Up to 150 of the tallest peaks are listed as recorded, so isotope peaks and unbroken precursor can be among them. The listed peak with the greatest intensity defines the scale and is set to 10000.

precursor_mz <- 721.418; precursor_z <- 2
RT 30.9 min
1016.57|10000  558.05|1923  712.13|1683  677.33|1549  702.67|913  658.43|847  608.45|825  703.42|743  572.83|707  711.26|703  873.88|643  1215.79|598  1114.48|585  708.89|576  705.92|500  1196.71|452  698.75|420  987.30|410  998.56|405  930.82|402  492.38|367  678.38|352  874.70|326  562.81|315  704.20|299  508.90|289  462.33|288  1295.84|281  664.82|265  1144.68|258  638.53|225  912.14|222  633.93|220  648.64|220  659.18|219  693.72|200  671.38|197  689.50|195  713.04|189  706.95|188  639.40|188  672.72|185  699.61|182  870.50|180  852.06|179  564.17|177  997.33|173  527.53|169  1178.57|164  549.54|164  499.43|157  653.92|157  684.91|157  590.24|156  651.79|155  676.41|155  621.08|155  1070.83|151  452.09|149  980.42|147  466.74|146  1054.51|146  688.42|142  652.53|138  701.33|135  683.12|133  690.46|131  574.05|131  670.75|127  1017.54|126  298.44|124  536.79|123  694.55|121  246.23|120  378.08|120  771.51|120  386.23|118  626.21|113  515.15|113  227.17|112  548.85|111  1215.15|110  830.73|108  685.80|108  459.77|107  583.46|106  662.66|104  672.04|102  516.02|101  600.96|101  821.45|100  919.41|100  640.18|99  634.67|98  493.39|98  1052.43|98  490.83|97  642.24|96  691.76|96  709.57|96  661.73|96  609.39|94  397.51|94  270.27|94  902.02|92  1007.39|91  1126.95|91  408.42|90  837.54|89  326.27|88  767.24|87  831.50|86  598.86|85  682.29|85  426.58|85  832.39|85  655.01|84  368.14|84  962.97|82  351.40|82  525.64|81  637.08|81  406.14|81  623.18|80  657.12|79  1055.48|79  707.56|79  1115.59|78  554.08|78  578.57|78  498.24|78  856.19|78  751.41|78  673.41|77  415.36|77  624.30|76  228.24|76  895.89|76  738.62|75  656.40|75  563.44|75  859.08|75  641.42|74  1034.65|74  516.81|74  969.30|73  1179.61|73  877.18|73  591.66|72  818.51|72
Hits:
1. LIAKPETVQSEVK (99%)
Molecular formula: C64H112N16O21; Calculated mass: 1440.8188 Da; Explained intensity: 39%; Bond coverage: 7 of 12; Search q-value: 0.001; Source protein: Chromatin structure-remodeling complex subunit RSC4 (RSC4, Q02206); Precursor neutral mass: 1440.821 Da
Assignments:
1016.57  y9
712.13  precursor-H2O++
608.45  y11++
572.83  y10++
1215.79  y11
1196.71  b11
998.56  y9-H2O
508.90  y9++
462.33  y4
1295.84  b12
664.82  y12++
1144.68  y10
1017.54  y9 iso1

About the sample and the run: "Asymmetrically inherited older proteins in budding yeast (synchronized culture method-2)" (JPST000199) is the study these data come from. organism=Saccharomyces cerevisiae. Experimental condition: run type: fraction series; material: daughter cells; time: one synchronized cell cycle from virgin G1 cells; fraction: 11. Proteolysis: trypsin. The peptides were measured on LTQ Orbitrap. Fragment masses are of low resolution, good to about 0.5 m/z.